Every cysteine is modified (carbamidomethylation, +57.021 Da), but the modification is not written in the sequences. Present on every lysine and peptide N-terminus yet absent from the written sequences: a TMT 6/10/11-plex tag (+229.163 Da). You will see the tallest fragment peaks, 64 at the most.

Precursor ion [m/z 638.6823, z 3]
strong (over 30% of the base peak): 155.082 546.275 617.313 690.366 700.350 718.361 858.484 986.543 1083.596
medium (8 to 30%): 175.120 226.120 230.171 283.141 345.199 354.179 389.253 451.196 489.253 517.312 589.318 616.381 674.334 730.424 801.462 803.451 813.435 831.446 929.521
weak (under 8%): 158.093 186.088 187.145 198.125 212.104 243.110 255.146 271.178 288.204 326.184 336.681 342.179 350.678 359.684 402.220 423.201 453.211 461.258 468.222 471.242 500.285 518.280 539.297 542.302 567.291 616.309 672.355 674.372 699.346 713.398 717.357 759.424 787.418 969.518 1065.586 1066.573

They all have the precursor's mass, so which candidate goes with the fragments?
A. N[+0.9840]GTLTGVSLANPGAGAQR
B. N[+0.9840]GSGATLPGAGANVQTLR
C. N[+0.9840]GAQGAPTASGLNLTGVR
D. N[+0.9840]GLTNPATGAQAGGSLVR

It's B: N[+0.9840]GSGATLPGAGANVQTLR. b and y ions matched to peaks: 3 for A, 20 for B, 3 for C and 6 for D.

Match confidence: 0.99
Peak labels: b6 (718.361), b6-H2O (700.350), b5 (617.313), y11 (1083.596), y10 (986.543), b4 (546.275), y8 (858.484), internal-PG (155.082), a6 (690.366), a5 (589.318), b7 (831.446), y9 (929.521), y6 (730.424), y1 (175.120), y4 (517.312), a7 (803.451), internal-PGA (226.120), b3 (489.253), y5 (616.381), y7 (801.462), whole tag (230.171), b1 (345.199), b7-H2O (813.435), internal-PGAG (283.141), y3 (389.253), internal-PGAGA (354.179), y11++ (542.302), internal-PGAGAN (468.222), y11-NH3 (1066.573), y2 (288.204), internal-GAN (243.110), b2 (402.220), internal-NVQ (342.179), a3 (461.258), y15++ (713.398), internal-AN (186.088), y4-NH3 (500.285), y10-NH3 (969.518), y1-NH3 (158.093), y2-NH3 (271.178), a4 (518.280), b3-H2O (471.242), y11-H2O (1065.586)